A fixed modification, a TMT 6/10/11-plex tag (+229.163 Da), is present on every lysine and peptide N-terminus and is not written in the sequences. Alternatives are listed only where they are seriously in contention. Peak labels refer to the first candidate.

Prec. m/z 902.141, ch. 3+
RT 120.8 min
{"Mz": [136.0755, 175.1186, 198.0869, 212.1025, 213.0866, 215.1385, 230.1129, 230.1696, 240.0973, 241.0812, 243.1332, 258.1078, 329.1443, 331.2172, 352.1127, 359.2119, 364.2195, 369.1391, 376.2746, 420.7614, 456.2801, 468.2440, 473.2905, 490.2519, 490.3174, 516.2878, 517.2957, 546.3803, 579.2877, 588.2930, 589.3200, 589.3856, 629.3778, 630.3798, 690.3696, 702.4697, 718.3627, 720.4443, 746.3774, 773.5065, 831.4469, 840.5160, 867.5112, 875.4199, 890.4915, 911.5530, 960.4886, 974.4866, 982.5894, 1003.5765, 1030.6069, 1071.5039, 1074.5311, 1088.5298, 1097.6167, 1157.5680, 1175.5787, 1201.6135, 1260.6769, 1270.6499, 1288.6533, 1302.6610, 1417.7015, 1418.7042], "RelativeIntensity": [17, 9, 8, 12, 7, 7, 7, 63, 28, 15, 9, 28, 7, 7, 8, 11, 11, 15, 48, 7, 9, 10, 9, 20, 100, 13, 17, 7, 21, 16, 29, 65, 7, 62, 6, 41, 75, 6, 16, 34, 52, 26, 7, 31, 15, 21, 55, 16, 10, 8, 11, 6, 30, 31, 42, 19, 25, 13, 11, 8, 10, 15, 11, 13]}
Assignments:
- y1 +K, 376.2746
- y2 +N, 490.3174
- y3 +V, 589.3856
- y4 +L, 702.4697
- y5 +A, 773.5065
- y7 +QE, 1030.6069
- b1 +E, 359.2119
- b2 +M, 490.2519
- b3 +V, 589.3200
- b4 +E, 718.3627
- b5 +L, 831.4469
- b6 +E, 960.4886
- b7 +N, 1074.5311
- b8 +T, 1175.5787
- b9 +L, 1288.6533
- b10 +E, 1417.7015
- y2-NH3, 473.2905
- b8-H2O, 1157.5680
- b9-H2O, 1270.6499
- a1, 331.2172
- a4, 690.3696
- internal-TL, 215.1385
- internal-EQ-CO, 230.1129
- internal-EQ-H2O, 240.0973
- internal-EL, 243.1332
- internal-EQ, 258.1078
- internal-QEA, 329.1443
- cleaved tag, 230.1696
- b10 isotope, 1418.7042
Peptide: EMVELENTLEQEQEALVNK 0.99
Modifications: only the fixed ones
Chemical formula: C110[13C]8H196N26[15N]2O41S
Theoretical neutral mass: 2703.4043 Da
Matched intensity: 60%
Cleavages seen: 16 of 18
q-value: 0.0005
Residues the ladder does not order: Q11-E12, Q13-E14

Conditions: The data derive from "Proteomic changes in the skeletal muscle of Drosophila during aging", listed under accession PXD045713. Source organism: Drosophila melanogaster. Conditions of this sample: run type: fraction series; strain: w1118; material: thorax (skeletal muscle), male; mixed conditions: age 1 week and 8 weeks; fraction: 1. Protein cleavage by trypsin. The measurements used Orbitrap Fusion as the mass spectrometer and HCD for fragmentation.